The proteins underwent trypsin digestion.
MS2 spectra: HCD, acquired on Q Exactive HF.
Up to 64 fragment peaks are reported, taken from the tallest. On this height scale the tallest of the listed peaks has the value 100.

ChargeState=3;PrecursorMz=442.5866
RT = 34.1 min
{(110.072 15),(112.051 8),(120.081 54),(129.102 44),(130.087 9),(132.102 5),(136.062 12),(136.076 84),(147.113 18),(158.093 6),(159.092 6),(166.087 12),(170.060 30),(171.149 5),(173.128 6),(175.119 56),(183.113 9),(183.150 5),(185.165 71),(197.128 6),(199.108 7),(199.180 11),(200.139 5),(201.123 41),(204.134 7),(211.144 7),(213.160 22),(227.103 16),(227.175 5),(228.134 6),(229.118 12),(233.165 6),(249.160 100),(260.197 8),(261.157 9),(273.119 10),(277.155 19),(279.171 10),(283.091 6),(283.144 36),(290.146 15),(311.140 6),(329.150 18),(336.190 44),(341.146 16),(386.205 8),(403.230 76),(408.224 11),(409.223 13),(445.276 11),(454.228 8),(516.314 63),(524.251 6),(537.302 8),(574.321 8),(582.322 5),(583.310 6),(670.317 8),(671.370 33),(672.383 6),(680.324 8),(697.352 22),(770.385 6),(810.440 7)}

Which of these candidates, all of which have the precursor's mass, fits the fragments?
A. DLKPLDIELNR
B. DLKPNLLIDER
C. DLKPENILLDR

DLKPENILLDR, candidate C. Match counts for b and y ions: 2 for A, 2 for B and 8 for C.

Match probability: 0.99
Ions assigned: y1 (175.119); y2 (290.146); y3 (403.230); y4 (516.314); b2 (229.118); b5 (583.310); b6 (697.352); b7 (810.440); y1-NH3 (158.093); y2-NH3 (273.119); y3-NH3 (386.205); b6-NH3 (680.324); a2 (201.123); int PEN (341.146); int PENI (454.228)